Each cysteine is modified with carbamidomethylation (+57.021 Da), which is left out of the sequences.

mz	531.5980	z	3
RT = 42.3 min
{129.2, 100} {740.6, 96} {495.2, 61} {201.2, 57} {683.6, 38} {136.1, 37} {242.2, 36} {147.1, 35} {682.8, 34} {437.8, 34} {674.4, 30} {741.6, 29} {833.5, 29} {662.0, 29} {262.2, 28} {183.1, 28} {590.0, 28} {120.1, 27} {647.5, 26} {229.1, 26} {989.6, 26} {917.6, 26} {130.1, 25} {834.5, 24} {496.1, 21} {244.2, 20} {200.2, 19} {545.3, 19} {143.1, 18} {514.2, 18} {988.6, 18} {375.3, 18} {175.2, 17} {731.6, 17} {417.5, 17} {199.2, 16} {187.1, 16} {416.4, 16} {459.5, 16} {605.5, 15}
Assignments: 147.1 [y1] | 262.2 [y2] | 375.3 [y3] | 545.3 [y5] | 674.4 [y6] | 917.6 [y8] | 459.5 [y8++] | 590.0 [y10++] | 647.5 [y11++] | 682.8 [y12++] | 740.6 [y13++] | 229.1 [b2] | 129.2 [y1-H2O] | 244.2 [y2-H2O] | 201.2 [a2] | 120.1 [imm(F)]
Suggested sequence: LDADNFDKEGLLDK
Confidence: 0.99
Modifications: none
Elemental formula: C69H109N17O26
Error: -0.5 ppm
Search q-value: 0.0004
Order not shown by the fragments: N5-F6, D7-K8, G10-L11

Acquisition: Sample species: Exaiptasia diaphana. Digestion was done with trypsin. Spectra from Orbitrap Fusion Lumos, fragmentation method HCD. Fragment masses are of low resolution, good to about 0.5 m/z.